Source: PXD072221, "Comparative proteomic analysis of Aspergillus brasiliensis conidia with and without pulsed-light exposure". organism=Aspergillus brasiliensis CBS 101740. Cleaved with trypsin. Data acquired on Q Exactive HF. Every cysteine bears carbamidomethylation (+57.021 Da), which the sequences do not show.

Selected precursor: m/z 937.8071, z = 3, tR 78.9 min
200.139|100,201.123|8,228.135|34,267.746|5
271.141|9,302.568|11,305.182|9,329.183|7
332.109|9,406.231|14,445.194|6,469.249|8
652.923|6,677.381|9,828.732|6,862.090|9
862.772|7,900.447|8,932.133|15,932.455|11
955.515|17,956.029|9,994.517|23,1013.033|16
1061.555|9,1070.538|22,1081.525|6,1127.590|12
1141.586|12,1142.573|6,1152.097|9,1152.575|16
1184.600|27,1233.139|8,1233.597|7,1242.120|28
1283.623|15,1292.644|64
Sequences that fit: {"NLTDDIDDEKLRELFGPYGTITSAK": "very strong"}
Precursor mass error: +0.7 ppm
Source protein: Polyadenylate-binding protein (ASPBRDRAFT_119992, A0A1L9UU64)
Species: Aspergillus brasiliensis
Stretches of unproven order: N1-L2, D5-I6, E9-L14, P17-Y18, G19-I21, S23-K25
Assigned peaks: a2 at 200.139 | y2-NH3 at 201.123 | b2 at 228.135 | y3 at 305.182 | b3 at 329.183 | int TDD at 332.109 | y4 at 406.231 | int LTDD at 445.194 | y9 2+ at 469.249 | y7 at 677.381 | y23 3+ at 862.090 | b15-H2O 2+ at 900.447 | prec-NH3 3+ at 932.133 | y17 2+ at 955.515 | y10 at 994.517 | y18 2+ at 1013.033 | y19-H2O 2+ at 1061.555 | y19 2+ at 1070.538 | y11 at 1141.586 | y21 2+ at 1184.600 | y22-NH3 2+ at 1233.597 | y22 2+ at 1242.120 | y23-H2O 2+ at 1283.623 | y23 2+ at 1292.644